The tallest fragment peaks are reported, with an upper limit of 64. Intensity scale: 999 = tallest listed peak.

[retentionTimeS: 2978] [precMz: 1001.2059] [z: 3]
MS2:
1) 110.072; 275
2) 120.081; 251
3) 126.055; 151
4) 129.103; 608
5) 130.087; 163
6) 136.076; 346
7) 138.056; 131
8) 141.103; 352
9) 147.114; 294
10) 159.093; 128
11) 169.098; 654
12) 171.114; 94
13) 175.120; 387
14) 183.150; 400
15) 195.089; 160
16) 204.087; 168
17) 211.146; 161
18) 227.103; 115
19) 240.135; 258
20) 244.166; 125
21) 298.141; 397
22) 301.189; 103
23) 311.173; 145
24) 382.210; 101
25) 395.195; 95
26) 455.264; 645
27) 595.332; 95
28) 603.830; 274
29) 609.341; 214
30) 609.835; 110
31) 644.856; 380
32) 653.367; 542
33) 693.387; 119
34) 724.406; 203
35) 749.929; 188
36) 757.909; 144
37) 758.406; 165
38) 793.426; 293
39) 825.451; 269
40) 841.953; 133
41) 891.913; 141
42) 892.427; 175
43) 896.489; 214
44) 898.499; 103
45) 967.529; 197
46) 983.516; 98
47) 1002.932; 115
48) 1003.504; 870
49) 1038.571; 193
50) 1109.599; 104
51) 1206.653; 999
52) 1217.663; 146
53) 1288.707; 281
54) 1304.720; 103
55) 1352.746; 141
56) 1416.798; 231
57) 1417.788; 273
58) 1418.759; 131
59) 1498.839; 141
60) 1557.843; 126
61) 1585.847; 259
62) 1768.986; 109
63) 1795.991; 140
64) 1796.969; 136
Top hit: PAEPPTLGRPAELGGAAPIPAAAATAPTPGPGK - 99%
PTMs: none
Elemental formula: C134H217N37O41
Monoisotopic mass: 3000.6033 Da
Error: -2.5 ppm
Cleavages seen: 17 of 32
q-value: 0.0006
Assignments: y(1) = 147.114 | y(3) = 301.189 | y(5) = 455.264 | y(7) = 653.367 | y(8) = 724.406 | y(9) = 825.451 | y(10) = 896.489 | y(11) = 967.529 | y(12) = 1038.571 | y(13) = 1109.599 | y(14) = 1206.653 | y(14)++ = 603.830 | y(16) = 1416.798 | y(30)++ = 1352.746 | b(2) = 169.098 | b(3) = 298.141 | b(4) = 395.195 | b(16)++ = 757.909 | b(17) = 1585.847 | b(17)++ = 793.426 | b(18)++ = 841.953 | b(19) = 1795.991 | b(19)++ = 898.499 | y(1)-H2O = 129.103 | y(1)-NH3 = 130.087 | y(21)-NH3 = 1768.986 | a(2) = 141.103 | a(17) = 1557.843 | internal-LG = 171.114 | internal-PI-CO = 183.150 | internal-PI = 211.146 | internal-EP = 227.103 | internal-AAP = 240.135 | internal-PAAA = 311.173 | internal-PAAAA = 382.210 | b(16)++ iso1 = 758.406

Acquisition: Proteins were proteolysed with trypsin. Peptide fragmentation: HCD.